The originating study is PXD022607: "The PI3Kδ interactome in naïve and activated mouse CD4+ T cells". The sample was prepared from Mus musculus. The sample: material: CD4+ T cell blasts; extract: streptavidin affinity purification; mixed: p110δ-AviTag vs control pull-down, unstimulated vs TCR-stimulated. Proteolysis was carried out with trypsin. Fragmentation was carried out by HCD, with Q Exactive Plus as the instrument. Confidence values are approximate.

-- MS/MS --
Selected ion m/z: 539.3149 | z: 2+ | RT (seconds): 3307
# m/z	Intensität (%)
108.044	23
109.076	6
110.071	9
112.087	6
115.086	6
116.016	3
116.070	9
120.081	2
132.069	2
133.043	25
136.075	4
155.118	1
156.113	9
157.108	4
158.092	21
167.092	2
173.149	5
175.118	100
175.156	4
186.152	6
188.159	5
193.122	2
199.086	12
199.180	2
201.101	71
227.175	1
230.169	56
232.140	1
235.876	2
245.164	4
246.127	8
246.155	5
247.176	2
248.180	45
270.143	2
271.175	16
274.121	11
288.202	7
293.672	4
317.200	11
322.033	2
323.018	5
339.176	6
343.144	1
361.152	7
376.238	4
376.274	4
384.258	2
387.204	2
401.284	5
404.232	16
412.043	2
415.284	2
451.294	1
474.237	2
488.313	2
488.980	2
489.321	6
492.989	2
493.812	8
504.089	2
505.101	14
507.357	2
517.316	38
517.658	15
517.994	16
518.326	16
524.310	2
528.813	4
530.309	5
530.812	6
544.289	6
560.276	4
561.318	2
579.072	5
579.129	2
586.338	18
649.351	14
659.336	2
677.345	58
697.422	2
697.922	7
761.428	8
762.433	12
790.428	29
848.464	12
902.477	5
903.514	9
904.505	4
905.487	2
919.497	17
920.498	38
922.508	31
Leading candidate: [TMT6plex]-SSIC[Carbamidomethyl]LLR
Confidence in the match: high, 99%
Formula: C43[13C]4H85N12[15N]O13S | Theoretical neutral mass: 1076.6215 Da | Precursor error: -5.8 ppm | Share of listed intensity explained: 48% | Backbone bonds with an ion: 6 of 6 | Precursor neutral mass: 1076.615 Da | Stretches of unproven order: none
Annotated peaks: 112.087 (immonium R-NH3), 133.043 (immonium C(cam)), 157.108 (y1-H2O), 158.092 (y1-NH3), 175.118 (y1), 230.169 (tag ion), 271.175 (y2-NH3), 288.202 (y2), 317.200 (b1), 343.144 (int(SIC[Carbamidomethyl]-H2O)), 361.152 (int(SIC[Carbamidomethyl])), 376.238 (a2), 384.258 (y3-NH3), 387.204 (int(IC[Carbamidomethyl]L)), 401.284 (y3), 404.232 (b2), 474.237 (int(SIC[Carbamidomethyl]L)), 489.321 (a3), 517.316 (b3), 530.309 (precursor-H2O^2), 530.812 (precursor-H2O^2+i), 544.289 (y4-NH3), 561.318 (y4), 649.351 (a4), 659.336 (b4-H2O), 677.345 (b4), 761.428 (y6), 762.433 (a5), 790.428 (b5), 903.514 (b6)